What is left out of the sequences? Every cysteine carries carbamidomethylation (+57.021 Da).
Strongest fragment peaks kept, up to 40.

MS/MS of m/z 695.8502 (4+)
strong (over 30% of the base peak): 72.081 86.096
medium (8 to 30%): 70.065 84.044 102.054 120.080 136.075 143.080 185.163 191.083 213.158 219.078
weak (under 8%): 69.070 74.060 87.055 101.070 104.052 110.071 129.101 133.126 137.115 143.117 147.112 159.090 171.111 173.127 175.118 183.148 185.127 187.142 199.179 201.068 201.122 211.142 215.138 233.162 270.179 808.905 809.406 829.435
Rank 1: SMIGSTAQQFLTFLSHRGEETGNIR
Assignment confidence: toss-up, 60%
Observed mass: 2779.372 Da
Interpreted peaks: imm T (74.06) | imm E-H2O (84.04) | imm L/I (86.10) | imm N (87.06) | imm Q (101.07) | imm E (102.05) | imm M (104.05) | imm H (110.07) | imm F (120.08) | int. IG-CO (143.12) | int. IG (171.11) | int. LS-CO (173.13) | y1 (175.12) | int. LT-CO (187.14) | a2 (191.08) | b2-H2O (201.07) | int. LS (201.12) | int. LT (215.14) | b2 (219.08) | y14 2+ (808.91) | y14 2+ isotope (809.41)

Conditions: The analysed material came from Homo sapiens. Digest: trypsin. Precursor fragmentation: HCD.